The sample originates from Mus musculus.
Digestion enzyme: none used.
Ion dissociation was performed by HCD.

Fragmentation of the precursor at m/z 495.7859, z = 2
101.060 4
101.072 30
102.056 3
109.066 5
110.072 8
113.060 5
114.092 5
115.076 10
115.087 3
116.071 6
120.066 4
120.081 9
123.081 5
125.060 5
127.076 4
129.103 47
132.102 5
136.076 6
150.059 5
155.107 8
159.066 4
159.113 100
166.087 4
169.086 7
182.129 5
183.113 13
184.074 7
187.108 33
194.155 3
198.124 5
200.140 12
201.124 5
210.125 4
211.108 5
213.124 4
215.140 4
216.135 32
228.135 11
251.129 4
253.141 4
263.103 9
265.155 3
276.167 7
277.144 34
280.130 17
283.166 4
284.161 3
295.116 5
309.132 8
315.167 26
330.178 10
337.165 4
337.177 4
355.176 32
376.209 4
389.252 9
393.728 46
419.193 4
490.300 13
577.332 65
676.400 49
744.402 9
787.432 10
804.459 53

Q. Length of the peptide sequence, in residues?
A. A total of 9 residues.

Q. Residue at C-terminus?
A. The residue is threonine (T).

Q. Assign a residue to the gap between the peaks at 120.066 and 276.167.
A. Spacing 156.101 -> arginine (R), residue mass 156.101.

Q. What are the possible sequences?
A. SVQVSTLRT (confidence 0.99)

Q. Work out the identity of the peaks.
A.
159.113 a2
577.332 y5
804.459 y7
676.400 y6
393.728 y7-H2O++
187.108 b2
101.072 immonium Q
315.167 b3
490.300 y4
200.140 internal-VQ-CO
228.135 internal-VQ
787.432 y7-NH3
389.252 y3
276.167 y2
215.140 internal-TL
120.066 y1
102.056 y1-H2O

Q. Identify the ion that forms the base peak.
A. At m/z 159.113: a2, corresponding to the first 2 residues (SV), charge 1+, minus CO.

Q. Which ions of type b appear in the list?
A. b2 and b3.

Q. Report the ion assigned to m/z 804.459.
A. The peak at m/z 804.459 is y7: the last 7 residues (QVSTLRT), charge 1+.

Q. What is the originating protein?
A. Actin-related protein 2/3 complex subunit 1A (Arpc1a, Q9R0Q6), residues 236 to 244.